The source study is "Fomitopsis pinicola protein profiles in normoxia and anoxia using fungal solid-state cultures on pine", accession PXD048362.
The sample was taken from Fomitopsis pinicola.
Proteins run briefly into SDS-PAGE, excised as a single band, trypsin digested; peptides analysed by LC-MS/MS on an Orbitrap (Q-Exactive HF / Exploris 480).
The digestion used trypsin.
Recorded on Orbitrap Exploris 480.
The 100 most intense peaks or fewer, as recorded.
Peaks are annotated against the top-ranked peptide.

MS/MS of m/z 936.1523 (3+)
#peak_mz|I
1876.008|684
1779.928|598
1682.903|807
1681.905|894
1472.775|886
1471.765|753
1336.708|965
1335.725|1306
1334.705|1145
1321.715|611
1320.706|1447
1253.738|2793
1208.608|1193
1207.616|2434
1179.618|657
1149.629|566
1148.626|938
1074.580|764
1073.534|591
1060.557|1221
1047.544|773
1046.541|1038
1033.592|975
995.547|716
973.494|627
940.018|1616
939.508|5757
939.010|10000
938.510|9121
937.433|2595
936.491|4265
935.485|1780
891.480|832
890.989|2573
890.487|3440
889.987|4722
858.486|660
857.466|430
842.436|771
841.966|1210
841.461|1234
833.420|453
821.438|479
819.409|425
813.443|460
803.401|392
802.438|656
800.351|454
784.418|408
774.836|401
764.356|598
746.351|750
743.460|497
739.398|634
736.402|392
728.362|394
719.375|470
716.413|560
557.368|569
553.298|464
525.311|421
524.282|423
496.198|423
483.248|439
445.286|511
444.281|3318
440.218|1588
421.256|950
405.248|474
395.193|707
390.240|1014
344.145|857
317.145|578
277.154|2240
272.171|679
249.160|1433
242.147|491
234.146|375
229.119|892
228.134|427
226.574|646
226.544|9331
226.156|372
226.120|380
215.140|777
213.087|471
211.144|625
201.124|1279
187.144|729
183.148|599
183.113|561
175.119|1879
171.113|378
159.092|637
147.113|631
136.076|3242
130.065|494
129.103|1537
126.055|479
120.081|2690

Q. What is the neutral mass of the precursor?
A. 2805.435 Da, from (m/z − 1.00728) × 3.

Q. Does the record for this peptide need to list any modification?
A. No, nothing to report.

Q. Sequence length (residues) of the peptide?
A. Peptide length = 25 residues.

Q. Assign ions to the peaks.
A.
mz,ion
175.119,y1 +R
421.256,y3 +FV
821.438,y7
1033.592,y9 +LV
1148.626,y10 +D
1334.705,y11 +W
1471.765,y12 +H
1681.905,y14 +PL
841.461,y14++
889.987,y15++ +P
1876.008,y16 +P
938.510,y16++
229.119,b2 +VE
344.145,b3 +D
784.418,y13-NH3++
1179.618,y21-H2O++
800.351,b8-H2O
728.362,b14-NH3++
201.124,a2
317.145,internal STQ
405.248,internal IPPP
120.081,immonium F
159.092,immonium W
841.966,y14++ isotope
890.487,y15++ isotope
890.989,y15++ 2nd isotope
939.010,y16++ isotope
939.508,y16++ 2nd isotope
940.018,y16++ 3rd isotope
1149.629,y10 isotope
1472.775,y12 isotope
1682.903,y14 isotope

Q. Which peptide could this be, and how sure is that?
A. VEDSTQASIPPPLHWDLVTALDFVR - 0.99